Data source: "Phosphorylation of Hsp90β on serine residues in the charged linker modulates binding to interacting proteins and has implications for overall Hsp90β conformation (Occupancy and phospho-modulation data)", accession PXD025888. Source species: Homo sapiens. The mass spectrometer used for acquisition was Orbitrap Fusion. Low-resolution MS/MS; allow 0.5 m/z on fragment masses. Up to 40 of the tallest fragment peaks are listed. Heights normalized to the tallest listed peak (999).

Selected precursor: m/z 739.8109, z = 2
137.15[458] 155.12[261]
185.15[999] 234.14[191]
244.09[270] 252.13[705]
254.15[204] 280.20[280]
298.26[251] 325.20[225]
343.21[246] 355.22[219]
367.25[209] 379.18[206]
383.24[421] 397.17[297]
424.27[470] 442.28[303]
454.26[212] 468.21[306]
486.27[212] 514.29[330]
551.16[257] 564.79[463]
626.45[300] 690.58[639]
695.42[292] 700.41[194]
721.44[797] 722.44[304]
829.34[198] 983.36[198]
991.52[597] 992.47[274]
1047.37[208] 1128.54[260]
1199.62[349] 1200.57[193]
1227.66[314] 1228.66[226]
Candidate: unidentified
Precursor neutral mass: 1477.607 Da